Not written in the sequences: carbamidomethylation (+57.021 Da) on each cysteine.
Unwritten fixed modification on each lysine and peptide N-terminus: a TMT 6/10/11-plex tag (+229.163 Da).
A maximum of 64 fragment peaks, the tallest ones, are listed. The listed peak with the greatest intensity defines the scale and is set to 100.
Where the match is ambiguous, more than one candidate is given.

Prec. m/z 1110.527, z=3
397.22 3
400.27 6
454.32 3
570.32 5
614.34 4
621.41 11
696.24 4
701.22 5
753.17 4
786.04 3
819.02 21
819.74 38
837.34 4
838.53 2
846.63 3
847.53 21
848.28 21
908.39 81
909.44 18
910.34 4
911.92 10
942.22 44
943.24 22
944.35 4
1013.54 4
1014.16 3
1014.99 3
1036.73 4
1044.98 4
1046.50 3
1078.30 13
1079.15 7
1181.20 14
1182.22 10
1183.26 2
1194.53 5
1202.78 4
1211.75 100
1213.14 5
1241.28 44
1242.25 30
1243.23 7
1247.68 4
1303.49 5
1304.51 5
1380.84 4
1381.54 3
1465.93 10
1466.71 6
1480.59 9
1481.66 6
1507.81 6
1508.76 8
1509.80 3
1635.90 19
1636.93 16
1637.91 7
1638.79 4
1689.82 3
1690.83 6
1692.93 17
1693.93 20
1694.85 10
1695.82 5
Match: GLP[Oxidation]GPP[Oxidation]GAP[Oxidation]GPQGFQGPP[Oxidation]GEP[Oxidation]GEP[Oxidation]GASGPMGPR
Confidence: doubtful, 35%
Precursor neutral mass: 3328.559 Da
Labelled peaks:
- b2, 400.27
- b4, 570.32
- y6, 614.34
- y13^2, 621.41
- y7, 701.22
- y17^2, 819.74
- b7, 837.34
- b7 M+1, 838.53
- y18^2, 848.28
- b8, 908.39
- b8 M+1, 909.44
- y19^2, 911.92
- y10, 942.22
- y10 M+1, 943.24
- y21^2, 1014.16
- b20^2, 1044.98
- b10 or y22^2, 1078.30
- b23^2, 1194.53
- y25^2, 1211.75
- y13, 1241.28
- y13 M+1, 1242.25
- b12, 1303.49
- b12 M+1, 1304.51
- y29^2, 1380.84
- y31^2, 1465.93
- b14, 1507.81
- b15, 1635.90
- b15 M+1, 1636.93
- b16, 1692.93
- b16 M+1, 1693.93

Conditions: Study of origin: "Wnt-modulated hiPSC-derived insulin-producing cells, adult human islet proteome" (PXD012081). Sample source (organism): Homo sapiens. Proteins were digested with trypsin. Run on Orbitrap Fusion, fragmented with CID. The fragment scans are low resolution (about ±0.5 m/z).